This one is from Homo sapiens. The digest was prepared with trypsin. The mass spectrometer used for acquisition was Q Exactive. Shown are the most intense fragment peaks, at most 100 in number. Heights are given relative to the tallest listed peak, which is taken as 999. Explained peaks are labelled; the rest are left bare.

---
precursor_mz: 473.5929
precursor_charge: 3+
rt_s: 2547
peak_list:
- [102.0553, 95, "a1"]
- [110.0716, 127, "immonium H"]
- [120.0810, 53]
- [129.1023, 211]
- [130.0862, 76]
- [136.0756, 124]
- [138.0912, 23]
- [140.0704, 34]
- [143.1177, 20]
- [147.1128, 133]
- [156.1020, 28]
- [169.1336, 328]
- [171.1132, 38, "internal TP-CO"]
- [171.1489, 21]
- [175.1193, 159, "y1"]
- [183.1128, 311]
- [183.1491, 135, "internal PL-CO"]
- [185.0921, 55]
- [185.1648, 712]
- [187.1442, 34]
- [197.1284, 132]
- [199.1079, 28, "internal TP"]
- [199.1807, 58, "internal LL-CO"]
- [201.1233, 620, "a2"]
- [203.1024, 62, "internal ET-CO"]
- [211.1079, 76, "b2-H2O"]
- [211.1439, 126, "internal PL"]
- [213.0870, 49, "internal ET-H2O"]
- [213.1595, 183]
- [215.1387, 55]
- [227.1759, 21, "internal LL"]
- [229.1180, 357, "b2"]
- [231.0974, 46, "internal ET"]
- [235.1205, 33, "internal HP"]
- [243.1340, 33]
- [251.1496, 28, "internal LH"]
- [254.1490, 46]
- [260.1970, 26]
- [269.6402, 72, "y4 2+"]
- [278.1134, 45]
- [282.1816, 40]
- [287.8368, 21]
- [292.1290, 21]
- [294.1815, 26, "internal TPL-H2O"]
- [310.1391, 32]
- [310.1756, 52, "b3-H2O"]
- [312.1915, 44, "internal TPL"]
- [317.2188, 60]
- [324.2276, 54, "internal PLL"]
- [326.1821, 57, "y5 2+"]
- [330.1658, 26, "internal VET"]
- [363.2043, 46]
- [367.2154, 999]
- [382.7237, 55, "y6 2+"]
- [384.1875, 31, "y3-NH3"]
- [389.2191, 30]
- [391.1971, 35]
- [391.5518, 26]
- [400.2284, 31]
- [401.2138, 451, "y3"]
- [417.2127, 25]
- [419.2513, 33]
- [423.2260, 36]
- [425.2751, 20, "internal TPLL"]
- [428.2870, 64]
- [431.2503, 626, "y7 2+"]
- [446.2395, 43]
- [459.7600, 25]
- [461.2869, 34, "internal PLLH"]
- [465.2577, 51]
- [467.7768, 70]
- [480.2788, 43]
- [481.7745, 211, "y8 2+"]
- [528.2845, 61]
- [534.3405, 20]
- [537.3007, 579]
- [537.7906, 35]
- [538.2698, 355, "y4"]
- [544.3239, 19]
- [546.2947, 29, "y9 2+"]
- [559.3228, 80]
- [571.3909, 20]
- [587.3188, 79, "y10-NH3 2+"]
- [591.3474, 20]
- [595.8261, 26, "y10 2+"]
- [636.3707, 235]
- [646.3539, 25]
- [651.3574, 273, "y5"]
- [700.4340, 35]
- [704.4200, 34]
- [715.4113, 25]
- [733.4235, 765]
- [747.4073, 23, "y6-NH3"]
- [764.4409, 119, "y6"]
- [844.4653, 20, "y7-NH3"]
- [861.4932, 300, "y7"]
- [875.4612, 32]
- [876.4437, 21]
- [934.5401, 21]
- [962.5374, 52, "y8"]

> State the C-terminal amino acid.
Arginine [R].

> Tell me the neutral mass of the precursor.
In daltons, 1417.757, from (m/z − 1.00728) × 3.

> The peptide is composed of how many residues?
Residue count: 12.

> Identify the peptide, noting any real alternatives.
EVVETPLLHPER, very high

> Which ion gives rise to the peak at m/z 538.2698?
Identity of m/z 538.2698: y4 - the last 4 residues (HPER), charge 1+.

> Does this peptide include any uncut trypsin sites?
Missed cleavages: none.

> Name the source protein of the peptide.
26S proteasome regulatory subunit 7 (PSMC2, P35998), residues 189 to 200.